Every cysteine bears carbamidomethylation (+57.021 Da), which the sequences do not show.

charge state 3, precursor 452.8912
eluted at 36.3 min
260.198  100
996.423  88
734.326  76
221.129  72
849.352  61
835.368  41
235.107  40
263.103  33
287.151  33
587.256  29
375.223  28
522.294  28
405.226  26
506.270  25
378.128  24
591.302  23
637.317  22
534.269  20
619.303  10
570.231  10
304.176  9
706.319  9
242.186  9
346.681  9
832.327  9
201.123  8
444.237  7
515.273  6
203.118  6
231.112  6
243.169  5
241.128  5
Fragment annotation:
260.198	y2+
375.223	y3+
522.294	y4+
637.317	y5+
405.226	b3+
203.118	b3++
534.269	b4+
835.368	b6+
242.186	y2-H2O+
243.169	y2-NH3+
619.303	y5-H2O+
231.112	b2-H2O+
221.129	a2+
506.270	a4+
235.107	int DF-CO
263.103	int DF
304.176	int FR
378.128	int DFD
587.256	int REWD
Top hit: TFREWDFDLK
Estimated probability: 0.99
Molecular formula: C64H89N15O18
Monoisotopic mass: 1355.6510 Da
Precursor mass error: +0.6 ppm
Matched intensity: 61%
Cleavages seen: 6 of 9
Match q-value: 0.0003
From protein: Translation machinery-associated protein 16 (TMA16, Q96EY4)
Protein positions: 142-151
Stretches of unproven order: T1-R3, L9-K10

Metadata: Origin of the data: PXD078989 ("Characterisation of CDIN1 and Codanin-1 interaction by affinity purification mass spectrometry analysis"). The specimen is from Homo sapiens. Sample details: strain: HUDEP-2. Digestion protease: trypsin. For these measurements the instrument was Q Exactive and fragmentation was done by HCD.